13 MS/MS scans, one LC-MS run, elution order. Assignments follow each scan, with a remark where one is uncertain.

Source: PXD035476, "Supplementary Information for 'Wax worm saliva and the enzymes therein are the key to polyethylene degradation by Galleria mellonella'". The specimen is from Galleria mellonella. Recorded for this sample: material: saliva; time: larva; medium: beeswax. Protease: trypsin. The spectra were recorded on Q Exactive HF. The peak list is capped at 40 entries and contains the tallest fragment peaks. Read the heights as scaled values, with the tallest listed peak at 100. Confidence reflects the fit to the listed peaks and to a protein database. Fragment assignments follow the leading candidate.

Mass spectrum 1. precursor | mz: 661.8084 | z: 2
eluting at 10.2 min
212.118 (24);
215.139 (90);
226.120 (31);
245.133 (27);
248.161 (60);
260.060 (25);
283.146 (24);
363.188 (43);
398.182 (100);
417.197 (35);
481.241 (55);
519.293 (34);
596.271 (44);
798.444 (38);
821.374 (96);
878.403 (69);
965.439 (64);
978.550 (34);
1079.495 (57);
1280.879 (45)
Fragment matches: {"481.241": "y4", "596.271": "y5 +D", "821.374": "y7 +PQ", "878.403": "y8 +G", "965.439": "y9 +S", "1079.495": "y10 +N", "215.139": "a2", "226.120": "internal PQ"}
Peptide call: ELNSGPQDYGNK isolated at M+1 (confidence 0.99)

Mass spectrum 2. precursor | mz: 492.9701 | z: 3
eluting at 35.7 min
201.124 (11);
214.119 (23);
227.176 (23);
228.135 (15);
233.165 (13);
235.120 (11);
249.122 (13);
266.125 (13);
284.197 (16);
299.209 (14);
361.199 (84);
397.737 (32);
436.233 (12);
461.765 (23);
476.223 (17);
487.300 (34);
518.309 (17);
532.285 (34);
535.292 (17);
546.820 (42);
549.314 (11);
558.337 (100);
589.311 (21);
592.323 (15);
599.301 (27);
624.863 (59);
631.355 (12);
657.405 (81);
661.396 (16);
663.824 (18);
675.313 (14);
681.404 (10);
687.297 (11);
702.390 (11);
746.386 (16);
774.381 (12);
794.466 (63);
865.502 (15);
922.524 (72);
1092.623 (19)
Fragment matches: {"487.300": "y5", "558.337": "y6 +A", "657.405": "y7 +V", "794.466": "y8 +H", "397.737": "y8²⁺", "865.502": "y9 +A", "922.524": "y10 +G", "461.765": "y10²⁺", "518.309": "y11²⁺ +L", "1092.623": "y12 +G", "546.820": "y12²⁺", "624.863": "y14²⁺ +GV", "681.404": "y15²⁺ +I", "227.176": "b2 +II", "284.197": "b3 +G", "214.119": "internal GVG", "228.135": "internal GLG", "266.125": "internal GAH"}
Peptide call: IIGVGLGAHVAGIAAR isolated at M+2 (confidence 0.99)

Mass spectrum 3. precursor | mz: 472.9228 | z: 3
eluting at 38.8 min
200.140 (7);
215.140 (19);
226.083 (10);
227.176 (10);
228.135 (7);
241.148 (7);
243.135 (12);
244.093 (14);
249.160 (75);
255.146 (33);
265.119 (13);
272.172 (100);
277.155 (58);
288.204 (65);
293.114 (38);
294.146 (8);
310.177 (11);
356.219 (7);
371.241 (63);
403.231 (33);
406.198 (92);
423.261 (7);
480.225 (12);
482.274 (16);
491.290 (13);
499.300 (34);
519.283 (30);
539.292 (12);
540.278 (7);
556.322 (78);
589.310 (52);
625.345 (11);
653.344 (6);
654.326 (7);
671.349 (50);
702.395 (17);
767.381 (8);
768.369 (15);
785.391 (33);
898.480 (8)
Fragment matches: {"272.172": "y2 +PR", "371.241": "y3 +V", "499.300": "y4 +Q", "556.322": "y5 +G", "671.349": "y6 +N[Deamidated]", "785.391": "y7 +N", "898.480": "y8 +L", "277.155": "b2 +IY", "406.198": "b3 +E", "519.283": "b4 +L", "255.146": "y2-NH3", "482.274": "y4-NH3", "539.292": "y5-NH3", "654.326": "y6-NH3", "768.369": "y7-NH3", "249.160": "a2", "491.290": "a4", "200.140": "internal LN-CO", "215.140": "internal EL-CO", "227.176": "internal LL", "228.135": "internal LN", "243.135": "internal EL", "265.119": "internal YE-CO", "293.114": "internal YE", "356.219": "internal ELL"}
Peptide call: IYELLNN[Deamidated]GQVPR (confidence 0.99)

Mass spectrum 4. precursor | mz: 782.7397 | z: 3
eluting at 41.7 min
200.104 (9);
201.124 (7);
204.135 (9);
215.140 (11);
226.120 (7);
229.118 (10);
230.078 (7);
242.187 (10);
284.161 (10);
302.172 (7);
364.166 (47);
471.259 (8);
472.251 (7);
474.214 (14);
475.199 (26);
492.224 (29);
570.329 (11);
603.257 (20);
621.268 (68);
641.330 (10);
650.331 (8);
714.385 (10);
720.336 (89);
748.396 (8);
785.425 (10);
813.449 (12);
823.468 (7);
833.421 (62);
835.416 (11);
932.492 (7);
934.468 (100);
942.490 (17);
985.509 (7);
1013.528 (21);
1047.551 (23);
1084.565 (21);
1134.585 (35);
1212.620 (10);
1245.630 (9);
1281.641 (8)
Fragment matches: {"204.135": "y2 +GK", "364.166": "y3 +C[Carbamidomethyl]", "492.224": "y4 +Q", "621.268": "y5 +E", "720.336": "y6 +V", "833.421": "y7 +L", "934.468": "y8 +T", "1047.551": "y9 +L", "1134.585": "y10 +S", "242.187": "b2 +LK", "471.259": "b4 +NN[Deamidated]", "570.329": "b5 +V", "714.385": "b7 +GS", "813.449": "b8 +V", "942.490": "b9 +E", "1013.528": "b10 +A", "1084.565": "b11 +A", "1212.620": "b12 +Q", "650.331": "b13²⁺ +S", "474.214": "y4-H2O", "475.199": "y4-NH3", "603.257": "y5-H2O", "1281.641": "b13-H2O", "641.330": "b13-H2O²⁺", "748.396": "b15-H2O²⁺", "200.104": "internal AQ", "201.124": "internal SL", "215.140": "internal LT", "229.118": "internal VE", "230.078": "internal NN[Deamidated]", "284.161": "internal SLT-H2O", "302.172": "internal SLT"}
Peptide call: LKNN[Deamidated]VGSVEAAQSLTLVEQC[Carbamidomethyl]GK (confidence 0.50); LKN[Deamidated]NVGSVEAAQSLTLVEQC[Carbamidomethyl]GK (confidence 0.45)
The peaks do not settle the modification site.

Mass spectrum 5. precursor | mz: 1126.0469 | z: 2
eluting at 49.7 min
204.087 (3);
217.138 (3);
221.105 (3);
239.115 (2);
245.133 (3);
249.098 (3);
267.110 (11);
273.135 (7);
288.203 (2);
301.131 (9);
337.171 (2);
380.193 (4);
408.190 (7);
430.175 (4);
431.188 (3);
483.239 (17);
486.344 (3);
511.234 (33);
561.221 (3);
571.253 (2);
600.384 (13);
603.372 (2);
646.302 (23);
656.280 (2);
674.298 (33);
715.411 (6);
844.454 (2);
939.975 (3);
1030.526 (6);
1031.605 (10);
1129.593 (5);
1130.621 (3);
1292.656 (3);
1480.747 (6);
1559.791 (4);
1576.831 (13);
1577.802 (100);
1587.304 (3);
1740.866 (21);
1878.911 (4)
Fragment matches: {"288.203": "y2 +IR", "486.344": "y4 +VV", "600.384": "y5 +N", "715.411": "y6 +N[Deamidated]", "844.454": "y7 +E", "1030.526": "y8 +W", "1129.593": "y9 +V", "1292.656": "y10 +Y", "1480.747": "y12 +ST", "1577.802": "y13 +P", "1740.866": "y14 +Y", "245.133": "b2 +ML", "511.234": "b4 +EH", "674.298": "b5 +Y", "1559.791": "y13-H2O", "217.138": "a2", "483.239": "a4", "646.302": "a5", "239.115": "internal EH-CO", "249.098": "internal EH-H2O", "267.110": "internal EH", "273.135": "internal HY-CO", "301.131": "internal HY", "380.193": "internal LEH", "430.175": "internal EHY"}
Peptide call: MLEHYPSTYVWEN[Deamidated]NVVIR (confidence 0.95)

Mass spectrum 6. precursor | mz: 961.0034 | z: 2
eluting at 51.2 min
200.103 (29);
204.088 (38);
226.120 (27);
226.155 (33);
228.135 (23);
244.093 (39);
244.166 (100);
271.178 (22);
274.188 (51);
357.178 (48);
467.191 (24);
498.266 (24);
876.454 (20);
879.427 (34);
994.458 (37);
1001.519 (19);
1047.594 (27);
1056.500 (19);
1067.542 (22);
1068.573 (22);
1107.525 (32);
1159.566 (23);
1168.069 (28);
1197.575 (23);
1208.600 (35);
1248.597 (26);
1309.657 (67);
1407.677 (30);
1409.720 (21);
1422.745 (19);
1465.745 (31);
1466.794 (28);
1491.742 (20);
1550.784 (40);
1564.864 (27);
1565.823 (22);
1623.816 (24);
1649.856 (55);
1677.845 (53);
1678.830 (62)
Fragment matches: {"274.188": "y2 +VR", "879.427": "y8", "994.458": "y9 +D", "1107.525": "y10 +I", "1208.600": "y11 +T", "1309.657": "y12 +T", "1422.745": "y13 +L", "1550.784": "y15 +GA", "200.103": "b3 +AGA", "498.266": "b7", "228.135": "internal GAV"}
Peptide call: AGAVAGALTTIDFGANTDVR isolated at M+1 (confidence 0.90)

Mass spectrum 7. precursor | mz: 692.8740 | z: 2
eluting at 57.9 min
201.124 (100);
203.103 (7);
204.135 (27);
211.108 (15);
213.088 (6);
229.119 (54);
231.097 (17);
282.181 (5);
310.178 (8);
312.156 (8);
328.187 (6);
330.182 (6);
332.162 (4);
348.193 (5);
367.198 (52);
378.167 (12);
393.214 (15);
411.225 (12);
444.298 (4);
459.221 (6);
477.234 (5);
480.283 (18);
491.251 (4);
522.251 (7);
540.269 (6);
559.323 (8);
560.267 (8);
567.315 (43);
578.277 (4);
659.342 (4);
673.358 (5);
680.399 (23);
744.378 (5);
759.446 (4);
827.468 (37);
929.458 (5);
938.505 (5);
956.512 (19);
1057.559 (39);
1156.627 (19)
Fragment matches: -
Peptide call: no confident match

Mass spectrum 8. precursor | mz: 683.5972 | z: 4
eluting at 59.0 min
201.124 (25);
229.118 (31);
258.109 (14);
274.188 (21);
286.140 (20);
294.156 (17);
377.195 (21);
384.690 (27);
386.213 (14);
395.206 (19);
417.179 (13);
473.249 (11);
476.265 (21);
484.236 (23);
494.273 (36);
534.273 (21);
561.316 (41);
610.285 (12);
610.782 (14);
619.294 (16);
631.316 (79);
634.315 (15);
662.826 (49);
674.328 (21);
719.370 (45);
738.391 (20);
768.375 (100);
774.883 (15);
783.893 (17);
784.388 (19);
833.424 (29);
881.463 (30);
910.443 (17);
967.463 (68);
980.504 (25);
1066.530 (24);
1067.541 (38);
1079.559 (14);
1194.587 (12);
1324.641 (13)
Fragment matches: {"386.213": "y3 +PNR", "473.249": "y4 +S", "631.316": "y6 +GT", "768.375": "y7 +H", "384.690": "y7²⁺", "881.463": "y8 +I", "1067.541": "y9 +W", "534.273": "y9²⁺", "634.315": "y11²⁺ +AE", "1324.641": "y12 +G", "662.826": "y12²⁺", "719.370": "y13²⁺ +L", "783.893": "y14²⁺ +E", "833.424": "y15²⁺ +V", "294.156": "b2 +[Carbamidomethyl]-VH", "395.206": "b3 +T", "494.273": "b4 +V", "738.391": "b6 +PF", "910.443": "b8 +GD", "967.463": "b9 +G", "484.236": "b9²⁺", "1066.530": "b10 +V", "1079.559": "b20²⁺", "774.883": "y14-H2O²⁺", "377.195": "b3-H2O", "476.265": "b4-H2O", "201.124": "internal TV", "229.118": "internal VE", "258.109": "internal GAE", "286.140": "internal TSP", "417.179": "internal PFGD", "784.388": "y14²⁺ iso1"}
Peptide call: [Carbamidomethyl]-VHTVPFGDGVVELGAEWIHGTSPNR (confidence 0.55); VH[Carbamidomethyl]TVPFGDGVVELGAEWIHGTSPNR (confidence 0.20)
The peaks do not settle the modification site.

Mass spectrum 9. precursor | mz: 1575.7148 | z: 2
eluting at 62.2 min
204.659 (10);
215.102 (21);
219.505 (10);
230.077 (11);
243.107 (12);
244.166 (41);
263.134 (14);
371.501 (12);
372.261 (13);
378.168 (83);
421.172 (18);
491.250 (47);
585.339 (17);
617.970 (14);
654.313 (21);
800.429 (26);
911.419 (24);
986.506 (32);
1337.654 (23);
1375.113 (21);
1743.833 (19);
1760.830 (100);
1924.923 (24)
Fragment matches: {"244.166": "y2 +PK", "585.339": "y5 +NQV", "800.429": "y7 +SQ", "986.506": "y8 +W", "1337.654": "y11 +TSY", "1760.830": "y14 +PYY", "215.102": "b2 +DV", "378.168": "b3 +Y", "491.250": "b4 +I", "654.313": "b5 +Y", "911.419": "b7 +QE", "243.107": "internal QN", "421.172": "internal YQE"}
Peptide call: DVYIYQEGEEYPYYTSYWSQNQVPK isolated at M+1 (confidence 0.90)

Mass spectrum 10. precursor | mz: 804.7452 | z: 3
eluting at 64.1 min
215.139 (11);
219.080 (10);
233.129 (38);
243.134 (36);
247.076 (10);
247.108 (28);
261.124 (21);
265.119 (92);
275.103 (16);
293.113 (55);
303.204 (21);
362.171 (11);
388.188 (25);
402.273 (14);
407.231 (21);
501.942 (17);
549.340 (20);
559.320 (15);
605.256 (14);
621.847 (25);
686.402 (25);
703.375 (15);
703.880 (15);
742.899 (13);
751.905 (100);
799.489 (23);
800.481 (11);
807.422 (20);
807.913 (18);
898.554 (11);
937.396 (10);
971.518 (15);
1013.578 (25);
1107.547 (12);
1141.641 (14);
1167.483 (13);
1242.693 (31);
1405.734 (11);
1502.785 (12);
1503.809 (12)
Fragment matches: {"407.231": "y3 +PYK", "1167.483": "b10"}
Peptide call: GTFHYMVSDELGAQILELPYK isolated at M+1 (confidence 0.40); AGNLTEVLVRDAGHMVPHDQPR (confidence 0.05)
Another sequence also explains some of the peaks.

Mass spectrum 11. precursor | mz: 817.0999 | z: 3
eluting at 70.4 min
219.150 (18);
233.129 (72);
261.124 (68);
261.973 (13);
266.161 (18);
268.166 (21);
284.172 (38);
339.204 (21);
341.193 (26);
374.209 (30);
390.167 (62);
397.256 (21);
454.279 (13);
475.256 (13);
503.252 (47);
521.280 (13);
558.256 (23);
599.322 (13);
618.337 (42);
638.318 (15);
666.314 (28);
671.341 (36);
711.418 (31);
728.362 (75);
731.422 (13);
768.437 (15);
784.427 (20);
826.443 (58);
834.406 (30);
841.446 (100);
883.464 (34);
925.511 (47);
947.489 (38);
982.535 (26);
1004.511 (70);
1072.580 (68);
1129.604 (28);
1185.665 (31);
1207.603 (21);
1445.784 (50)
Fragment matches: {"284.172": "y2 +HK", "397.256": "y3 +L", "711.418": "y6 +SNI", "826.443": "y7 +D", "925.511": "y8 +V", "1072.580": "y9 +F", "1185.665": "y10 +L", "1445.784": "y12 +PY", "268.166": "b2 +[Carbamidomethyl]-IP", "339.204": "b3 +A", "599.322": "b5 +PY", "728.362": "b6 +E", "841.446": "b7 +I", "1004.511": "b8 +Y", "266.161": "y2-H2O", "233.129": "internal PY-CO", "261.124": "internal PY", "374.209": "internal IYP", "390.167": "internal PYE", "475.256": "internal LFVD", "503.252": "internal PYEI", "521.280": "internal PYLF", "558.256": "internal PAPYE", "666.314": "internal PYEIY", "671.341": "internal PAPYEI"}
Peptide call: [Carbamidomethyl]-IPAPYEIYPYLFVDSNILHK (confidence 0.75)

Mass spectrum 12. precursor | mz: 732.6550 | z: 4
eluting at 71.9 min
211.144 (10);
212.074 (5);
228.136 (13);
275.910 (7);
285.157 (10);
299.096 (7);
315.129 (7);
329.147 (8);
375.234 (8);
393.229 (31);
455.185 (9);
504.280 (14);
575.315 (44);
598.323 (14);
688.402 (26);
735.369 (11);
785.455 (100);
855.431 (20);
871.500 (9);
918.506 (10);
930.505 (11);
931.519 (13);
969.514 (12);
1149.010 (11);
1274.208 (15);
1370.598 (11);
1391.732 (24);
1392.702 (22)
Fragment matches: {"375.234": "y3 +VTR", "504.280": "y4 +E", "575.315": "y5 +A", "688.402": "y6 +L", "785.455": "y7 +P", "393.229": "y7²⁺", "1391.732": "y13", "930.505": "y17²⁺", "285.157": "b3 +VGQ", "598.323": "b6 +EIA", "855.431": "b8 +EQ", "211.144": "internal PL", "228.136": "internal NL", "315.129": "internal GQE", "329.147": "internal AEQ"}
Peptide call: VGQEIAEQLVNLIKPGTYSTPLAEVTR isolated at M+1 (confidence 0.85)

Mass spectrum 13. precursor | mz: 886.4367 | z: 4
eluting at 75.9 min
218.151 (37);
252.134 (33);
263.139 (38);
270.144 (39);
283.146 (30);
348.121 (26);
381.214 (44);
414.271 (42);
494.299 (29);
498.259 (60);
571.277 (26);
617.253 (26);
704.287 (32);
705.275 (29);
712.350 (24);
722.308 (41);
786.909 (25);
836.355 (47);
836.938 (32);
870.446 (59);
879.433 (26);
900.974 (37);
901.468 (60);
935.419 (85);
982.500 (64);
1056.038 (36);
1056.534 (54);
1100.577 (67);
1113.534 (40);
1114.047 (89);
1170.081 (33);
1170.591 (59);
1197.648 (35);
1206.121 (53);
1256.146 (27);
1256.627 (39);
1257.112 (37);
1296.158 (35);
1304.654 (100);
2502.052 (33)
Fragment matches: {"218.151": "y2 +AK", "381.214": "y3 +Y", "494.299": "y4 +L", "1100.577": "y9", "836.938": "y14²⁺", "900.974": "y15²⁺ +Q", "982.500": "y16²⁺ +Y", "1056.038": "y17²⁺ +F", "1113.534": "y18²⁺ +D", "1170.081": "y19²⁺ +L", "1256.146": "y21²⁺ +TA", "1304.654": "y22²⁺ +P", "722.308": "b6", "836.355": "b7 +N", "935.419": "b8 +V", "1296.158": "y22-NH3²⁺", "348.121": "b3-H2O", "704.287": "b6-H2O", "705.275": "b6-NH3", "252.134": "internal PTA-H2O", "270.144": "internal PTA", "498.259": "internal PTALD", "901.468": "y15²⁺ iso1", "1056.534": "y17²⁺ iso1", "1170.591": "y19²⁺ iso1"}
Peptide call: N[Deamidated]SYENLNVPTALDFYQTSLRDPAFYQLYAK (confidence 0.70); NSYEN[Deamidated]LNVPTALDFYQTSLRDPAFYQLYAK (confidence 0.10)
The peaks do not settle the modification site.